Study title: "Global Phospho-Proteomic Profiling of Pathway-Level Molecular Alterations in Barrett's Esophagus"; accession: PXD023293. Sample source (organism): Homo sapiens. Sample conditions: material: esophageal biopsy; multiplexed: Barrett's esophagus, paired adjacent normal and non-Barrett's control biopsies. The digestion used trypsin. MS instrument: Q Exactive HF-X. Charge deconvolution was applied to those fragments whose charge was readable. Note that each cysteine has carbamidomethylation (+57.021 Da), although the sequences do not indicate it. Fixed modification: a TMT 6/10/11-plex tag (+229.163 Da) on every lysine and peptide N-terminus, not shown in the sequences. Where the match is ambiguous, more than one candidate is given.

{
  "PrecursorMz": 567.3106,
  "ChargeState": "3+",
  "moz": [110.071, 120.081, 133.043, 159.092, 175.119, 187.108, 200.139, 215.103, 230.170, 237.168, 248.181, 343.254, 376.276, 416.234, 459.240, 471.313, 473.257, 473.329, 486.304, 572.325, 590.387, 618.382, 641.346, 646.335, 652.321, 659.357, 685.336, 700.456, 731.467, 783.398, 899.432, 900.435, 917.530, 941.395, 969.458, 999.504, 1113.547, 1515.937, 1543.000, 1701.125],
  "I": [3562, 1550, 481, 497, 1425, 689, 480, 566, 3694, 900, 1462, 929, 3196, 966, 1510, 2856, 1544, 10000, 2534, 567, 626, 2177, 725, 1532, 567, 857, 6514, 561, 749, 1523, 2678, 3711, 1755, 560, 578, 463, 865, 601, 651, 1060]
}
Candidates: {"LQFIADHCPTLR": "99%"}
PTMs: only the fixed ones | Molecular formula: C73[13C]4H123N20[15N]O20S | Calculated monoisotopic mass: 1698.9079 Da | Precursor error: +1.2 ppm | Intensity explained: 38% | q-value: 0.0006 | Organism: Homo sapiens | Measured neutral mass: 1698.910 Da | Residues whose order the peaks leave open: A5-D6, P9-L11
Interpreted peaks: 110.071: imm H, 120.081: imm F, 133.043: imm C(cam), 175.119: y1, 230.170: whole tag, 343.254: b1, 471.313: b2, 486.304: y4, 590.387: a3, 618.382: b3, 646.335: y5, 731.467: b4, 783.398: y6, 917.530: b6, 969.458: y8